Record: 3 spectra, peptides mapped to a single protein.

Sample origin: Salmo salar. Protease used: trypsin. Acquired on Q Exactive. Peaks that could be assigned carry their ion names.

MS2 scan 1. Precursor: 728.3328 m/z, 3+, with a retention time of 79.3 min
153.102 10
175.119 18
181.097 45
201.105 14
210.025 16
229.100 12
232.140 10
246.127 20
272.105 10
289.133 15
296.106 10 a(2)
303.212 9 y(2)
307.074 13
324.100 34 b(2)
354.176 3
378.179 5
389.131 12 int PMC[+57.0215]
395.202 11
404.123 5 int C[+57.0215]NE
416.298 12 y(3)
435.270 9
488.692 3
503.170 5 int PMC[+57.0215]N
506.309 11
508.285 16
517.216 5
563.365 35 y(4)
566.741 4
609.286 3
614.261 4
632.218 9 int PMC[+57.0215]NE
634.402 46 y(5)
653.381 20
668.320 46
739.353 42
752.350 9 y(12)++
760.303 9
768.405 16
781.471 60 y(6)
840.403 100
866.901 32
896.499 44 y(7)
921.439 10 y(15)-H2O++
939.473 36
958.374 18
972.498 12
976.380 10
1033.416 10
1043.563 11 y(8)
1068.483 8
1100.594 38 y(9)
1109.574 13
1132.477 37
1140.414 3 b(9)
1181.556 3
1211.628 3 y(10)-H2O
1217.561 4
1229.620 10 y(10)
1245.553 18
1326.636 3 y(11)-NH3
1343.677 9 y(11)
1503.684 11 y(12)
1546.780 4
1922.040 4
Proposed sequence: YC[+57.0215]KPMC[+57.0215]NEGFDFAFLRK 0.99

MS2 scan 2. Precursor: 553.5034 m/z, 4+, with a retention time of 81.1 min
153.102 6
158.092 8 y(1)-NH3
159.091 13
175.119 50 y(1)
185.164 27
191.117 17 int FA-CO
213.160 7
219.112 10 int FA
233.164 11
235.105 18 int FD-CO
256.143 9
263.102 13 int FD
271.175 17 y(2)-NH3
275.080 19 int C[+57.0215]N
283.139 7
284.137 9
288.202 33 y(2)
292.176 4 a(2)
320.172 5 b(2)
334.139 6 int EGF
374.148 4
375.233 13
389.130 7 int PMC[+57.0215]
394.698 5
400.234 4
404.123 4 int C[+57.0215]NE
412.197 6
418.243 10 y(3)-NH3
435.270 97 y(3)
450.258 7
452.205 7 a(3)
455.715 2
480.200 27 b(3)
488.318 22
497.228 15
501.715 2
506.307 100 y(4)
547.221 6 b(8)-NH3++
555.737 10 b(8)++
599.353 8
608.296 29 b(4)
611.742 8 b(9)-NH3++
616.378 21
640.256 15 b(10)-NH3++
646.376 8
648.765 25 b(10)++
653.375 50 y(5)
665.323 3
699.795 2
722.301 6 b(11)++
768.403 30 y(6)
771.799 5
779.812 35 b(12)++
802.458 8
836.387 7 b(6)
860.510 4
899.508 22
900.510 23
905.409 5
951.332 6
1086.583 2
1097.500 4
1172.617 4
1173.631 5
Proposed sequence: RYC[+57.0215]KPMC[+57.0215]NEGFDFAFLR 0.99
Another precursor seems to contribute: IVGGC[+57.0215]VSKPHSWPWQISLR (4+, m/z 552.54): b(2) 213.160, y(3) 375.233, y(4) 488.318, y(5) 616.378, y(6) 802.458, y(7) 899.508, y(9) 1172.617

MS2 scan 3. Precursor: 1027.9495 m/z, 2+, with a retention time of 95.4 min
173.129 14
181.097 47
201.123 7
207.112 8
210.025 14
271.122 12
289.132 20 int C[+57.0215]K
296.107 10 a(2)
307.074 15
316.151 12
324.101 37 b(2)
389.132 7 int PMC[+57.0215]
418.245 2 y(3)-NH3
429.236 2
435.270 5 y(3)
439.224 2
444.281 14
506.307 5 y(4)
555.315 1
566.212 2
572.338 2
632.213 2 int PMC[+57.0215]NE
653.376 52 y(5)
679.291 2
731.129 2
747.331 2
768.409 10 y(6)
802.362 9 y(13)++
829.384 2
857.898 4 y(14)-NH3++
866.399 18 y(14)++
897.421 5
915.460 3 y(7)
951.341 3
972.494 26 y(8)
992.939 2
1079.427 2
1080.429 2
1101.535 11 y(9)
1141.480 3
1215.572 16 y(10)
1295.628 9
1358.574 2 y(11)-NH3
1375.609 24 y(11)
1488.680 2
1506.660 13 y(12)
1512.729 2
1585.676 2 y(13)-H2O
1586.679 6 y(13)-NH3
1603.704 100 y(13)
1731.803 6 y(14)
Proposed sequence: YC[+57.0215]KPMC[+57.0215]NEGFDFAFLR 0.99

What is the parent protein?
Uncharacterized protein si:ch1073-126c3.2 (si:ch1073-126c3.2, A0A1S3SDM0).

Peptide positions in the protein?
RYCKPMCNEGFDFAFLR (118-134), YCKPMCNEGFDFAFLR (119-134), YCKPMCNEGFDFAFLRK (119-135).

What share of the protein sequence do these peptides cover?
Sequence coverage: 18/220 residues, 8%.